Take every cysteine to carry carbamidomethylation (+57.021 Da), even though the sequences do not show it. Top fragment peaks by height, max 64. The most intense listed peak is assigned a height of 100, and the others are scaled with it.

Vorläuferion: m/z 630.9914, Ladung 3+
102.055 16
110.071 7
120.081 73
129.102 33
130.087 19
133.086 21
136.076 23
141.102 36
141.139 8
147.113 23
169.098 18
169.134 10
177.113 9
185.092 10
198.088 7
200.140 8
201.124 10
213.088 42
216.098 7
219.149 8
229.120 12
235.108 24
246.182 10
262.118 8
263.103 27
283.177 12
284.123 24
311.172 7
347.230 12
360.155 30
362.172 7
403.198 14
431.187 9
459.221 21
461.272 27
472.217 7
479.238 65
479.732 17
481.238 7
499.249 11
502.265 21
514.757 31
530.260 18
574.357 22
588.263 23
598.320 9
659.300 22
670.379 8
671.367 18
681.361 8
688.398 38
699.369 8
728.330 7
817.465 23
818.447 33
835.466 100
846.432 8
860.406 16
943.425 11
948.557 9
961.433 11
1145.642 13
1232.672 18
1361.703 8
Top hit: APDFVESNT(-h2o)IFNLNTVK
ID confidence: leaning
Next best: APDFVES(-h2o)NTIFNLNTVK (doubtful)
Protein: Cytochrome c oxidase subunit 1 (COX1, P00401)
Peak assignments, taking the likeliest candidate: y(7) (835.466), imm. F (120.081), internal PD (213.088), y(6) (688.398), a(2) (141.102), y(7)-NH3 (818.447), y(1)-H2O (129.102), internal PDF (360.155), y(4) (461.272), internal DF (263.103), internal DF-CO (235.108), b(3) (284.123), y(1) (147.113), internal PDFVE (588.263), y(7)-H2O (817.465), y(5) (574.357), b(6) (659.300), a(5) (502.265), internal PDFV (459.221), y(1)-NH3 (130.087), b(5) (530.260), b(2) (169.098), y(11) (1232.672), y(6)-NH3 (671.367), imm. E (102.055), a(4) (403.198), y(10) (1145.642), y(3) (347.230), internal VE (229.120), b(9) (943.425), y(2) (246.182), internal TV (201.124), internal PD-CO (185.092), b(4) (431.187), y(8) (948.557), y(12) (1361.703), y(6)-H2O (670.379), internal FN (262.118), y(12) 2+ (681.361), internal NT(-h2o) (198.088), internal NT (216.098), b(7)-H2O (728.330), internal DFV (362.172), internal NT(-h2o)I (311.172)

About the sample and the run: organism=Saccharomyces cerevisiae. Sample details: material: mitochondria. Enzyme used for proteolysis: trypsin. These spectra were measured on Orbitrap Exploris 480.